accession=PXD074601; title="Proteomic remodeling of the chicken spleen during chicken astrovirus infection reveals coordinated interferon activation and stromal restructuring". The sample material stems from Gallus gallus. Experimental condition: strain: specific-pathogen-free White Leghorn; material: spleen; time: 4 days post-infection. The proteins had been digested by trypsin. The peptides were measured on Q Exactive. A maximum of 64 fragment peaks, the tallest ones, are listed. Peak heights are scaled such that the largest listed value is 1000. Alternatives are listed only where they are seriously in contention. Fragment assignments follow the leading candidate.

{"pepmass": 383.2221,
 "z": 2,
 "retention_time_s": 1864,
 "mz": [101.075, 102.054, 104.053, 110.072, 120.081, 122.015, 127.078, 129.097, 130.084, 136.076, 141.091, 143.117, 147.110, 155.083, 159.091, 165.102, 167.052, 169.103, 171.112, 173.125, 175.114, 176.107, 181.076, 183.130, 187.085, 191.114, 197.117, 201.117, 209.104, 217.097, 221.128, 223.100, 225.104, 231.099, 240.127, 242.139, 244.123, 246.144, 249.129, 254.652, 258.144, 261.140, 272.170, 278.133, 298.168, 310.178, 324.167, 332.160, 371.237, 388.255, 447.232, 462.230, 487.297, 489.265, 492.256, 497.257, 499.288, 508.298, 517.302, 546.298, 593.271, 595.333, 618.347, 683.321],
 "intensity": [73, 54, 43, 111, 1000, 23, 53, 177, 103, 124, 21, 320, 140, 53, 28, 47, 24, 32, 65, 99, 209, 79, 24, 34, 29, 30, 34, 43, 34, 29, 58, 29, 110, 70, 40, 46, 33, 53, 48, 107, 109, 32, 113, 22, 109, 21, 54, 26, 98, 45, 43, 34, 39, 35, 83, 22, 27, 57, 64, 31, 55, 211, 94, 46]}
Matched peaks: 272.170 (y2 +PR), 371.237 (y3 +V), 508.298 (y4 +H), 254.652 (y4++), 595.333 (y5 +S), 298.168 (y5++), 171.112 (b2 +AV), 258.144 (b3 +S), 143.117 (a2), 324.167 (internal-VSH), 110.072 (imm. H)
First choice: AVSHVPR
P(correct): 80%
Lower-ranked matches: something else, 20%